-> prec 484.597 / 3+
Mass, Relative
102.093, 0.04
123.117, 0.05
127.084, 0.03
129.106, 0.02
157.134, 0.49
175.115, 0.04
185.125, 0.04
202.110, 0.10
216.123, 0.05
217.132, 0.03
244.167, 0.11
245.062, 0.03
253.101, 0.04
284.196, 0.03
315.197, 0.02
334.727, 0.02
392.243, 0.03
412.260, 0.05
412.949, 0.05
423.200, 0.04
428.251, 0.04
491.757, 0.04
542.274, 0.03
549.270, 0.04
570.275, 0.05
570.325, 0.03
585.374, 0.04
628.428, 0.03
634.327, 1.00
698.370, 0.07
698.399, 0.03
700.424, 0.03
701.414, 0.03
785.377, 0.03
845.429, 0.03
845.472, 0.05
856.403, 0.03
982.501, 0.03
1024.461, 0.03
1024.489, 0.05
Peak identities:
157.134 → a2
185.125 → b2
244.167 → y2
284.196 → internal IGI
315.197 → y3
412.260 → y4
423.200 → internal GIDH
491.757 → y10^2+
549.270 → y11^2+
570.325 → y6
634.327 → y13^2+
698.370 → y8
982.501 → y10
Best candidate: AIGIDHFGASAPAPK
Chance of being right: 99%
Theoretical neutral mass: 1450.7569 Da
Intensity explained: 66%
Bond coverage: 8 of 14
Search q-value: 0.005
Observed mass: 1450.769 Da
Order not shown by the fragments: A1-I2, G3-I4, H6-F7, G8-A9, S10-A11, P14-K15

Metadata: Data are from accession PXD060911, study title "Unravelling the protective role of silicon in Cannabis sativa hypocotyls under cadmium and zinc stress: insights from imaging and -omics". The sample was sourced from Cannabis sativa. The study asks how cadmium and zinc stress affect bast fibre formation in young hemp hypocotyls, and whether silicon protects against them. Plants were grown as control, silicon alone, cadmium, cadmium plus silicon, zinc, and zinc plus silicon, with 4 biological replicates each. Hypocotyl cell wall proteins were extracted in fractions and analysed by proteomics alongside microscopy. Sample details: material: hypocotyl; treatment: cadmium + silicon. The protein sample was treated with trypsin for digestion. Run on TripleTOF 6600, fragmented with CID.